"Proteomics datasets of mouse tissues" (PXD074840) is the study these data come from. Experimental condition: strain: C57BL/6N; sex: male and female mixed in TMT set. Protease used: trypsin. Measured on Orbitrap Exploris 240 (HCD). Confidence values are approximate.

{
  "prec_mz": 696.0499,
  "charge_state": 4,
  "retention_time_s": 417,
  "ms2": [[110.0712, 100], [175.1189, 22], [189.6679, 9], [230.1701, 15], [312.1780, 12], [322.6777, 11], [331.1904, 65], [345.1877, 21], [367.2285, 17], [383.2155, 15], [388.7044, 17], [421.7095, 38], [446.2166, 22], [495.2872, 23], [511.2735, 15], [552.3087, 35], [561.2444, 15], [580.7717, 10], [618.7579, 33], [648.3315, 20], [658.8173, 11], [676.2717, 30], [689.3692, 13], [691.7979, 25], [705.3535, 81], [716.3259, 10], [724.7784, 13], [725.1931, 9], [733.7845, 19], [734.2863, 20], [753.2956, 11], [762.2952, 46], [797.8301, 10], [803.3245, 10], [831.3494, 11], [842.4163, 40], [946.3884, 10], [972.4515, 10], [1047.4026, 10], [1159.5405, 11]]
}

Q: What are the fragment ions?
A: y1 at 175.1189, y2 at 312.1780, y3 at 383.2155, y4 at 511.2735, y5 at 648.3315, y6 at 705.3535, y7 at 842.4163, y7^2 at 421.7095, y10 at 1159.5405, b1 at 367.2285, b2 at 495.2872, b3 at 552.3087, b4 at 689.3692, b4^2 at 345.1877, b5^2 at 388.7044, b6^2 at 446.2166, b8^2 at 561.2444, b9^2 at 618.7579, b10^2 at 676.2717, b11^2 at 733.7845, b12^2 at 762.2952, b11-H2O^2 at 724.7784, b12-H2O^2 at 753.2956, parent-NH3^4 at 691.7979, Imm-H at 110.0712, cleaved tag at 230.1701, b11^2 isotope at 734.2863

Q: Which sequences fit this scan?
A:
1. (tmt)-HQGHSDDDDDDGVSTEHGHQAHR, secure